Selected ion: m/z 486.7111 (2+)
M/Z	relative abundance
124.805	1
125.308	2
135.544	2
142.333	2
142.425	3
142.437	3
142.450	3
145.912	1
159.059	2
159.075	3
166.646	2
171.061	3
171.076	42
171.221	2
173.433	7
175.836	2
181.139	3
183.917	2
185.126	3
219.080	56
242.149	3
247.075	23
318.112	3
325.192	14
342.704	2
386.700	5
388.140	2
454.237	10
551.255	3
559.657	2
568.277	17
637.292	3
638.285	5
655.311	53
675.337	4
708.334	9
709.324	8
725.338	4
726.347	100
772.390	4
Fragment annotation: 159.075 (int AS) | 181.139 (y1) | 219.080 (a2) | 247.075 (b2) | 318.112 (b3) | 325.192 (y3) | 454.237 (y4) | 551.255 (y5-NH3) | 568.277 (y5) | 638.285 (y6-NH3) | 655.311 (y6) | 708.334 (y7-H2O) | 709.324 (y7-NH3) | 726.347 (y7)
Proposed peptides: {"DMASNEGSR(+6.02)": "near certain"}
Mods: a heavy SILAC label on R9; Error: +0.3 ppm; Bonds covered: 6 of 8; Organism: Homo sapiens; Neutral mass: 971.408 Da; Order taken from the database: D1-M2, G7-S8

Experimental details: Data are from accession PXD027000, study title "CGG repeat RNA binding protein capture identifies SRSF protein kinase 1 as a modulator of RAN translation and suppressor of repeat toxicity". The sample was prepared from Homo sapiens. The study captures proteins bound to CGG repeat RNA inside cells to find regulators of repeat-associated non-AUG (RAN) translation in FXTAS. HEK293T cells were SILAC-labelled, with light cells expressing a PP7-tagged AUG-nLuc control RNA, medium cells a CGG100 repeat RNA and heavy cells a GGGGCC70 repeat RNA. Tagged RNAs were pulled down via FLAG-tagged PP7 coat protein under basal conditions or after thapsigargin-induced stress, in two independent experiments. Sample details: strain: HEK293T; material: cells; extract: FLAG pull-down of PP7-tagged RNA. Protease for the digest: trypsin. The instrument in this experiment was Orbitrap Fusion; ions were fragmented by HCD.